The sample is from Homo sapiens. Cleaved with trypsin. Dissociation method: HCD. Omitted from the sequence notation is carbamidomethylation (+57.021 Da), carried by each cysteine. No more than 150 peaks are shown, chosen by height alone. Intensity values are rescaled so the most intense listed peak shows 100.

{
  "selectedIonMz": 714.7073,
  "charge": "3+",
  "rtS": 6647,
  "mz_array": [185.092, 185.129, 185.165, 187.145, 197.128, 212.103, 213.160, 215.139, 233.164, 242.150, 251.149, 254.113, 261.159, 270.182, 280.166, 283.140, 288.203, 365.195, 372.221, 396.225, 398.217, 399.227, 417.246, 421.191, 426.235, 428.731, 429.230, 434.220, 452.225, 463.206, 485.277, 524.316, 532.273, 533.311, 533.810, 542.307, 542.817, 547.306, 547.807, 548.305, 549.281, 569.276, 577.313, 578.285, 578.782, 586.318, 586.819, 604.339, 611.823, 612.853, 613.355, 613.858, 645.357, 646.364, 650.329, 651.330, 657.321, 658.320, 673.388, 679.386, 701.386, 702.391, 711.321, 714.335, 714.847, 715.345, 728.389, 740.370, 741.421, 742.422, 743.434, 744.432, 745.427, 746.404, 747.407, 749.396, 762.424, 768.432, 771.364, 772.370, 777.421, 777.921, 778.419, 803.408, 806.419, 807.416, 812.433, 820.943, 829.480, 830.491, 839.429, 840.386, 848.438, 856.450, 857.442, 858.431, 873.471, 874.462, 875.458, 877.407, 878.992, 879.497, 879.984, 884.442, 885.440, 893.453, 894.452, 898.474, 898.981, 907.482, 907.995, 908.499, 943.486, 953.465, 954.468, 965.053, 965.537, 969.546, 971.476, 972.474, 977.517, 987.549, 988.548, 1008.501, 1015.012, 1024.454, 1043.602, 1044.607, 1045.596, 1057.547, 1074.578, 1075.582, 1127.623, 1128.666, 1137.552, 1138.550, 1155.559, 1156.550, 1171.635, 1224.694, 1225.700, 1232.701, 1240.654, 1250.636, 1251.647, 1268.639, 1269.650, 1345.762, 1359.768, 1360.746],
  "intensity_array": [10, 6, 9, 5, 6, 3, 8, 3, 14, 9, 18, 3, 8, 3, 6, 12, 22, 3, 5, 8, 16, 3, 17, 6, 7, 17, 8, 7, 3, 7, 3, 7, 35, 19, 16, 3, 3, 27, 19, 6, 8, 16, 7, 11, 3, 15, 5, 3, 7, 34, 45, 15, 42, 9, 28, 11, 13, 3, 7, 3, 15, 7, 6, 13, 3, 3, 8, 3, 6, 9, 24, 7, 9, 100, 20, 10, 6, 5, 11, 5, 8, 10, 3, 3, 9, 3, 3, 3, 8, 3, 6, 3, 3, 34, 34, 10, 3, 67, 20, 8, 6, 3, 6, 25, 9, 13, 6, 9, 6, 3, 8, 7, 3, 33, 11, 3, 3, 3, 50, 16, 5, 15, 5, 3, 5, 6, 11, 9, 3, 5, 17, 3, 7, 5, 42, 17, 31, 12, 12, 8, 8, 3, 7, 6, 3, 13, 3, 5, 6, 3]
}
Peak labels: 288.203 = y(2) +IR | 417.246 = y(3) +Q(deam) | 532.273 = y(4) +D | 645.357 = y(5) +L | 746.404 = y(6) +T | 874.462 = y(7) +Q | 987.549 = y(8) +I | 1074.578 = y(9) +S | 1171.635 = y(10) +P | 586.318 = y(10)^2+ | 1015.012 = y(18)^2+ | 261.159 = b(2) +IF | 421.191 = b(3) +C | 657.321 = b(5) +VH | 771.364 = b(7) +GG | 884.442 = b(8) +L | 971.476 = b(9) +S | 1155.559 = b(11) +PS | 578.285 = b(11)^2+ | 1268.639 = b(12) +I | 728.389 = y(6)-18 | 365.195 = y(6)-17^2+ | 856.450 = y(7)-18 | 857.442 = y(7)-17 | 428.731 = y(7)-18^2+ | 969.546 = y(8)-18 | 485.277 = y(8)-18^2+ | 1057.547 = y(9)-17 | 577.313 = y(10)-18^2+ | 1240.654 = y(11)-18 | 803.408 = y(15)-17^2+ | 953.465 = b(9)-18 | 1137.552 = b(11)-18 | 569.276 = b(11)-18^2+ | 1250.636 = b(12)-18 | 740.370 = b(14)-18^2+ | 233.164 = a(2) | 943.486 = a(9) | 185.092 = internal-SP | 187.145 = internal-TL-28 | 197.128 = internal-TL-18 | 215.139 = internal-TL | 242.150 = internal-IQ | 426.235 = internal-PSIQ | 429.230 = y(7)-18^2+ M+1 | 578.782 = b(11)^2+ M+1 | 586.819 = y(10)^2+ M+1 | 646.364 = y(5) M+1 | 658.320 = b(5) M+1 | 747.407 = y(6) M+1 | 772.370 = b(7) M+1 | 875.458 = y(7) M+1 | 885.440 = b(8) M+1 | 954.468 = b(9)-18 M+1 | 972.474 = b(9) M+1 | 988.548 = y(8) M+1 | 1075.582 = y(9) M+1 | 1138.550 = b(11)-18 M+1 | 1251.647 = b(12)-18 M+1 | 1269.650 = b(12) M+1
Peptide call: IFCVHGGLSPSIQTLDQ(deam)IR 99%
Molecular formula: C94H152N26O29S | Calculated monoisotopic mass: 2141.0939 Da | Error: +2.9 ppm | Explained intensity: 56% | Bonds covered: 15 of 18 | From protein: Serine/threonine-protein phosphatase 4 catalytic subunit (PPP4C, P60510) | Position in protein: 160-178 | Protein's organism: Homo sapiens | Neutral mass: 2141.100 Da | Order not fixed by the main ion series: V4-H5, I18-R19